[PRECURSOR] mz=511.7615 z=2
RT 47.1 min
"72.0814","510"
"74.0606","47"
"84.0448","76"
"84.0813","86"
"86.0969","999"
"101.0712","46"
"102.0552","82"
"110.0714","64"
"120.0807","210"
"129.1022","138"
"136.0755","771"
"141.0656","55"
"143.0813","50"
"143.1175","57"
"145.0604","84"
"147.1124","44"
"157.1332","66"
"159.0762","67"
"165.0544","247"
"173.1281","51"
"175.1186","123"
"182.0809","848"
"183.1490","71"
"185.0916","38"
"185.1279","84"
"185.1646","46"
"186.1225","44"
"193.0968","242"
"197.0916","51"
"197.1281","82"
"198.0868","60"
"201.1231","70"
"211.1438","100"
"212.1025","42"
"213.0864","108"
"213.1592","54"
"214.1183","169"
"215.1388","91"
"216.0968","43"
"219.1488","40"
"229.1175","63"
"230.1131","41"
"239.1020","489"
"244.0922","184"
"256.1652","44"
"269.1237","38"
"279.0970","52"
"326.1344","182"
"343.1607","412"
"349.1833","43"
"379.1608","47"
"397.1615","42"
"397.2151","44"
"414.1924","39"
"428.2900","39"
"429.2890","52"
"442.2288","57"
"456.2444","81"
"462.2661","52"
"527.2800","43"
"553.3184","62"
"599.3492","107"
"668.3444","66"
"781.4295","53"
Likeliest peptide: VNEVLAASGY (prob. 0.99)
PTMs: none
Monoisotopic mass: 1021.5080 Da
Precursor error: +0.4 ppm
Share of listed intensity explained: 69%
Cleavages seen: 6 of 9
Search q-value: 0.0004
Taxon: Phaeodactylum tricornutum
Precursor neutral mass: 1021.508 Da
Residues whose order the peaks leave open: V1-N2, L5-A7
Fragment ions:
m/z 182.0809: y1+
m/z 239.1020: y2+
m/z 326.1344: y3+
m/z 214.1183: b2+
m/z 343.1607: b3+
m/z 442.2288: b4+
m/z 379.1608: y4-H2O+
m/z 197.0916: b2-NH3+
m/z 186.1225: a2+
m/z 141.0656: int AS-H2O
m/z 143.0813: int AA
m/z 145.0604: int SG
m/z 157.1332: int LA-CO
m/z 159.0762: int AS
m/z 185.1279: int LA
m/z 185.1646: int VL-CO
m/z 198.0868: int ASG-H2O
m/z 201.1231: int EV-CO
m/z 212.1025: int AAS-H2O
m/z 213.1592: int VL
m/z 216.0968: int ASG
m/z 229.1175: int EV
m/z 230.1131: int AAS
m/z 244.0922: int NE
m/z 256.1652: int LAA
m/z 456.2444: int NEVL
m/z 72.0814: imm V
m/z 84.0448: imm E-H2O
m/z 86.0969: imm L/I
m/z 102.0552: imm E
m/z 136.0755: imm Y

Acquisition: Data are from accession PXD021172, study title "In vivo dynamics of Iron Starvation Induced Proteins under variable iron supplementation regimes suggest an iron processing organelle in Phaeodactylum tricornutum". Organism(s): Phaeodactylum tricornutum. Recorded for this sample: material: cells. The proteins underwent trypsin digestion. Instrument | Q Exactive Plus.